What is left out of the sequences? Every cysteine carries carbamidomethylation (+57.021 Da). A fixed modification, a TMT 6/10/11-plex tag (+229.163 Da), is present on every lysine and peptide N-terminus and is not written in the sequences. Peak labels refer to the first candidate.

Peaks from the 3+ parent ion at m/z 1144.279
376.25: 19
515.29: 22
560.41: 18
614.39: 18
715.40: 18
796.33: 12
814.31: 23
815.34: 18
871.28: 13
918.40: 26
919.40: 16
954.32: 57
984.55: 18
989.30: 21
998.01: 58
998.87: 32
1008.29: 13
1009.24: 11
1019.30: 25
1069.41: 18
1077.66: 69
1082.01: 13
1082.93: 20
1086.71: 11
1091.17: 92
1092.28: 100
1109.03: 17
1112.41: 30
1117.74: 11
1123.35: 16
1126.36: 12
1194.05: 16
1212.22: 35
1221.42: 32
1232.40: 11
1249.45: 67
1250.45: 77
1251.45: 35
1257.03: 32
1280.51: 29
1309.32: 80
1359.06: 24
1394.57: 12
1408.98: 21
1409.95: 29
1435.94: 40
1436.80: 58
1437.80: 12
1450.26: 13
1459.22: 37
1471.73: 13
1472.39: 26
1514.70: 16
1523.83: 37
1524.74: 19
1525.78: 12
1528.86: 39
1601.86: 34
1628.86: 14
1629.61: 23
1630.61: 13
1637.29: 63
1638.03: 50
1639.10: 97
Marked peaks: none
Peptide matches: no reliable match
Measured neutral mass: 3429.815 Da

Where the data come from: Species of origin: Homo sapiens. The sample: run type: fraction series; material: hiPSC-derived pancreatic endocrine cells and adult pancreatic islets (mixed in TMT pool); extract: basic pH reversed-phase peptide fraction. The proteins underwent trypsin digestion. Acquired on Orbitrap Fusion with CID. Fragment masses are of low resolution, good to about 0.5 m/z.